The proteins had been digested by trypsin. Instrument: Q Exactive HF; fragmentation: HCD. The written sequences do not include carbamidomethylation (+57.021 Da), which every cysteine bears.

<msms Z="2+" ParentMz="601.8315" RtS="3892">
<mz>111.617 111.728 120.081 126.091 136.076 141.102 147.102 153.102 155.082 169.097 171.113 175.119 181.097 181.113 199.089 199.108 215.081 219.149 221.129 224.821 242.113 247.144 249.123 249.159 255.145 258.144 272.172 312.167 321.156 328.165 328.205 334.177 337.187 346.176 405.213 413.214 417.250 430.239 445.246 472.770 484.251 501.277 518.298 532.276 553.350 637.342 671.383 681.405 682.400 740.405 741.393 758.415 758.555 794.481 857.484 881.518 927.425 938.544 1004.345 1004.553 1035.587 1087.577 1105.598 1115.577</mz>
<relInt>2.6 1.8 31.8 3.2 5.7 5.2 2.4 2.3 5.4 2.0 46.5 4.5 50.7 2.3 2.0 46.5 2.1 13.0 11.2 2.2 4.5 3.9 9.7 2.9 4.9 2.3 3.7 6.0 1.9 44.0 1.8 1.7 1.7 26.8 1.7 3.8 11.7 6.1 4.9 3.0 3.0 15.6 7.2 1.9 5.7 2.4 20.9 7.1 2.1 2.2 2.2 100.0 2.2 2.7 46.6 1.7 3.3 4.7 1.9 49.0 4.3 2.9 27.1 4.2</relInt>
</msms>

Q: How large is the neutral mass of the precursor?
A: A neutral mass of 1201.648 Da follows from (m/z − 1.00728) × 2.

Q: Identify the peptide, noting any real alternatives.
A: PTFVSAVATGPR, 99%

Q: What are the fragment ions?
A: 758.415 = y8, 181.097 = b2-H2O, 1004.553 = y10, 857.484 = y9, 199.108 = b2, 171.113 = a2, 328.165 = b3-H2O, 120.081 = Imm-F, 1105.598 = y11, 346.176 = b3, 671.383 = y7, 501.277 = y5, 219.149 = int(FV-CO), 417.250 = a4, 221.129 = int(TF-CO), 249.123 = int(TF), 430.239 = y4, 312.167 = y3-NH3, 155.082 = int(GP), 255.145 = y2-NH3, 445.246 = b4, 175.119 = y1, 247.144 = int(FV), 413.214 = y4-NH3, 272.172 = y2, 484.251 = y5-NH3, 258.144 = int(VSA), 741.393 = y8-NH3, 740.405 = y8-H2O, 532.276 = b5, 334.177 = int(FVS), 405.213 = int(FVSA)

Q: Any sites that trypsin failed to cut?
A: None were missed.

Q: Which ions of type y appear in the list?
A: y1, y2, y4, y5, y7, y8, y9, y10 and y11.

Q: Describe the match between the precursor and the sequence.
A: The expected m/z is 601.8300, making the error +2.4 ppm.

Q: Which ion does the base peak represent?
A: Peak at m/z 758.415, assigned y8: the last 8 residues (SAVATGPR), charge 1+.